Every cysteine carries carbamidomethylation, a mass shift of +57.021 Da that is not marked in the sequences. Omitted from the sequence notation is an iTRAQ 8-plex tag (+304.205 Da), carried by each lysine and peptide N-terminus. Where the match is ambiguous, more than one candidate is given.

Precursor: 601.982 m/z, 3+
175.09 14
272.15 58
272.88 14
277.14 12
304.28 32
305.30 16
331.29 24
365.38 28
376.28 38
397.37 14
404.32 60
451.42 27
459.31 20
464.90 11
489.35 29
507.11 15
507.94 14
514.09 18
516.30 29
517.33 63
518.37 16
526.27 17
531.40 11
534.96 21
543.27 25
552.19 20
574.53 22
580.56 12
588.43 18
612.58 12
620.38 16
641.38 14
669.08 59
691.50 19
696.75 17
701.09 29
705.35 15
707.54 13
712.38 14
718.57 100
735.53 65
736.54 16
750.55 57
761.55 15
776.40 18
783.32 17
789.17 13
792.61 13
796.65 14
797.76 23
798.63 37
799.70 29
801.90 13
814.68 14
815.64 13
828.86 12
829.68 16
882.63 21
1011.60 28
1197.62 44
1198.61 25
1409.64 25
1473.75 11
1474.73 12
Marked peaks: 175.09 y1, 304.28 y4^2, 331.29 y2, 376.28 a1, 397.37 y6^2, 404.32 b1, 489.35 a2, 517.33 b2, 518.37 b2 M+1, 526.27 y8-H2O^2, 588.43 b3, 701.09 y11^2, 705.35 y5-NH3, 707.54 a4, 735.53 b4, 736.54 b4 M+1, 776.40 y6-NH3, 882.63 b5, 1011.60 b6, 1197.62 b8, 1198.61 b8 M+1, 1473.75 b10, 1474.73 b10 M+1
Top hit: VLAFFEADM[Oxidation]ERR, 0.99
Mods: oxidation on M9; Chemical formula: C73[13C]7H126N21[15N]O23S; Theoretical neutral mass: 1802.9292 Da; Share of listed intensity explained: 40%; Protein match: KIF-binding protein (Kifbp, Q4G074); Position in protein: 428-439; Order not shown by the fragments: A7-D8, M9-E10

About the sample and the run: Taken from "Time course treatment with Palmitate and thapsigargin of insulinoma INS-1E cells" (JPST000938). The sample was obtained from Rattus rattus. Digestion: trypsin. Fragmentation by CID; spectra measured on LTQ Orbitrap Velos. Fragments were measured at unit resolution, so match them within 0.5 m/z.